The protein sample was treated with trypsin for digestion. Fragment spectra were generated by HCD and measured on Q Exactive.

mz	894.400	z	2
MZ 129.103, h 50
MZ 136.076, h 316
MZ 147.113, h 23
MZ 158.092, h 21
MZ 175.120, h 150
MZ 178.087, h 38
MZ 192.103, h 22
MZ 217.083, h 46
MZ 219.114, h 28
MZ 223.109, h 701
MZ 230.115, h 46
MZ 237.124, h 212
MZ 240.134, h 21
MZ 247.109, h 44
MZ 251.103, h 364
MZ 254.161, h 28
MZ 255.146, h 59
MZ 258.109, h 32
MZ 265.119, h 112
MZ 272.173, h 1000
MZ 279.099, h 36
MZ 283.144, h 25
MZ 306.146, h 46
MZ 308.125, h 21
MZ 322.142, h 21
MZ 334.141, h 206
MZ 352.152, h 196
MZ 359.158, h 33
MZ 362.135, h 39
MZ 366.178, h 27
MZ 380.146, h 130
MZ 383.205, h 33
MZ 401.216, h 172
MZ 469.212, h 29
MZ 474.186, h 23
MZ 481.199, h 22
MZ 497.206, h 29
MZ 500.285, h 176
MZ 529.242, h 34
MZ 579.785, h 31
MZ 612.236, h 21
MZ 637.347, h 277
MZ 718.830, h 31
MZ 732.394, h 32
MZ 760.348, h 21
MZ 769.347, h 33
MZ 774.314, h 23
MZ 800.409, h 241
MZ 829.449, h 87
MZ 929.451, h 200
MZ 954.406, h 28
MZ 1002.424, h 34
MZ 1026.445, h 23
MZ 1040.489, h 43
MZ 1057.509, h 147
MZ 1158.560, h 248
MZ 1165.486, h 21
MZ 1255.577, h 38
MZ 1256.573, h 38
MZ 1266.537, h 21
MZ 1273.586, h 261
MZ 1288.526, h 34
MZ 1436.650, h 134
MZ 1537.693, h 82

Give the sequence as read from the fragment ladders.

For the precursor at m/z 894.400 in charge state 2+, the neutral mass is 1786.785 Da.

y-ion ladder, read starting at the C-terminus, from H2O plus a proton (19.018):
y1 175.120: +156.102 = R
y2 272.173: +97.053 = P
y3 401.216: +129.043 = E
y4 500.285: +99.069 = V
y5 637.347: +137.062 = H
y6 800.409: +163.062 = Y
y7 929.451: +129.042 = E
y8 1057.509: +128.058 = Q
y9 1158.560: +101.051 = T
y10 1273.586: +115.026 = D
y11 1436.650: +163.064 = Y
y12 1537.693: +101.043 = T
Difference between MH+ and the last y ion: 250.10 = possibly S + Y (order not shown)

b fragments, read from the N-terminus, starting with one proton (1.007):
b2 251.103: +250.096 = possibly S + Y (order not shown)
b3 352.152: +101.049 = T
b(n) 1288.526: +936.374 = an unassigned stretch

So far the sequence reads [250.096]TYDTQEYHVEPR, with masses in place of the unread parts.

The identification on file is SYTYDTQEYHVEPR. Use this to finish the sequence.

Gap 250.096 -> SY (250.095)
Its calculated mass is 1786.780 Da, and the precursor gives 1786.785.

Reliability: 99%
Fragment annotation: y1 175.120 | y2 272.173 | y3 401.216 | y4 500.285 | y5 637.347 | y6 800.409 | y7 929.451 | y8 1057.509 | y9 1158.560 | y9(2+) 579.785 | y10 1273.586 | y11 1436.650 | y11(2+) 718.830 | y12 1537.693 | y12(2+) 769.347 | b2 251.103 | b3 352.152 | b10 1288.526 | y1-NH3 158.092 | y2-H2O 254.161 | y2-NH3 255.146 | y3-H2O 383.205 | y8-NH3 1040.489 | y10-H2O 1255.577 | y12-H2O(2+) 760.348 | b3-H2O 334.141 | b4-H2O 497.206 | b5-H2O 612.236 | a2 223.109 | internal DT 217.083 | internal TQ 230.115 | internal YT-CO 237.124 | internal YT-H2O 247.109 | internal QE 258.109 | internal YT 265.119 | internal YD 279.099 | internal TQE 359.158 | internal TYD-H2O 362.135 | internal HVE 366.178 | internal TYD 380.146 | internal DTQE 474.186 | internal EYHV 529.242 | Imm-Y 136.076 | y10-H2O isotope 1256.573